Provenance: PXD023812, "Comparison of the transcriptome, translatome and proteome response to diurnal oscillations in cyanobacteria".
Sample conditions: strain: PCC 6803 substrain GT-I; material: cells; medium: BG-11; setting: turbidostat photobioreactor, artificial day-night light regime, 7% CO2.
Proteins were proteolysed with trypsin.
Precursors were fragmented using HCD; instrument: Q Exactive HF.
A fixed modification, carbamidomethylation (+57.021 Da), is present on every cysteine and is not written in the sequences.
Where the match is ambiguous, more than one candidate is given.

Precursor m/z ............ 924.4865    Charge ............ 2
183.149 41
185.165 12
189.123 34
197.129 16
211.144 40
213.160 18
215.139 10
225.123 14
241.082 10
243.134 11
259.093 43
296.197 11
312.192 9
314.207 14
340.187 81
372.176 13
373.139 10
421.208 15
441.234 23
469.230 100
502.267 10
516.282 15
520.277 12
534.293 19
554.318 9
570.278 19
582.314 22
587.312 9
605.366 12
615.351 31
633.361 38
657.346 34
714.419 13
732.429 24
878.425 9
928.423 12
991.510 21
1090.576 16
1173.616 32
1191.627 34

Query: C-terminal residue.
Glycine (G)

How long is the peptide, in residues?
Its length is 18 residues.

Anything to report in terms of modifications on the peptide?
None.

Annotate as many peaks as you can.
a2: 185.165
y2: 189.123
b2: 213.160
b3-H2O: 296.197
internal TPI: 312.192
b3: 314.207
internal PIE: 340.187
internal IEE: 372.176
internal VTYG: 421.208
internal TPIE: 441.234
internal PIEE: 469.230
b5-H2O: 516.282
b5: 534.293
internal PIEEI: 582.314
a6: 605.366
b6-H2O: 615.351
b6: 633.361
y6: 657.346
b7-H2O: 714.419
b7: 732.429
b10: 991.510
b11: 1090.576
b12-H2O: 1173.616
b12: 1191.627

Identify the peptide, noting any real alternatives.
LVTYGVVSGDVTPIEEIG
Est. probability: 0.99
Alternatives: none